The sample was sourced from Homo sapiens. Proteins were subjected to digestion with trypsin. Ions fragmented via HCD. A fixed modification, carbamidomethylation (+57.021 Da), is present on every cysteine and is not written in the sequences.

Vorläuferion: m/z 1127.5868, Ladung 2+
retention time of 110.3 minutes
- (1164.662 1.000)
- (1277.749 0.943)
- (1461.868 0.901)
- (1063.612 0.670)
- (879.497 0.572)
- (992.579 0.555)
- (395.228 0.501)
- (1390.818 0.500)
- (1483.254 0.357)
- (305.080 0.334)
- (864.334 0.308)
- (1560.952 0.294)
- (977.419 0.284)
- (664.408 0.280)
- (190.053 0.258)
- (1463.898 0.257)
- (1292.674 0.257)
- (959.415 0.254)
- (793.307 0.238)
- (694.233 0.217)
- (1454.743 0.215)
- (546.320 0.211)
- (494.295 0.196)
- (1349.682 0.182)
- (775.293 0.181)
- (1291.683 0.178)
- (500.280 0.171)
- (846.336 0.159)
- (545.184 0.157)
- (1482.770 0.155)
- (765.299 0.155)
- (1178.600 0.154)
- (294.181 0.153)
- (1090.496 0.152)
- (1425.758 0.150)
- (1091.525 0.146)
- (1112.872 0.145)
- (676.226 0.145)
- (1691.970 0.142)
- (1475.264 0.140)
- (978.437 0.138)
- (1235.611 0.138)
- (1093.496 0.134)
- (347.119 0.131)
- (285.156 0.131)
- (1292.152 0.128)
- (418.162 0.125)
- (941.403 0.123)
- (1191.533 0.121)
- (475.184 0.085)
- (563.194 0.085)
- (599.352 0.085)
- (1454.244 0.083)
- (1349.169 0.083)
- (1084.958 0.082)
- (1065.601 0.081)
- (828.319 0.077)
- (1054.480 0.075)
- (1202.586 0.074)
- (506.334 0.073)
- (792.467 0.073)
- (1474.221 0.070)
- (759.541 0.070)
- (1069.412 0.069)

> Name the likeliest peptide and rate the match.
1. SSGDSEMVALLTALSQGLVTFK (prob. 99%)

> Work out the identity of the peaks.
294.181,y2
347.119,b4
395.228,y3
494.295,y4
545.184,b6-H2O
563.194,b6
664.408,y6
676.226,b7-H2O
694.233,b7
775.293,b8-H2O
792.467,y7
793.307,b8
846.336,b9-H2O
864.334,b9
879.497,y8
959.415,b10-H2O
977.419,b10
992.579,y9
1063.612,y10
1090.496,b11
1164.662,y11
1191.533,b12
1277.749,y12
1390.818,y13
1461.868,y14
1560.952,y15
1691.970,y16

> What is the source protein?
Zinc finger protein 202 (ZNF202, O95125), residues 219 to 240.

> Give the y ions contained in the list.
y2, y3, y4, y6, y7, y8, y9, y10, y11, y12, y13, y14, y15 and y16.

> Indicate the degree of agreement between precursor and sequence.
Using the theoretical m/z of 1127.5854, one obtains an error of +1.2 ppm.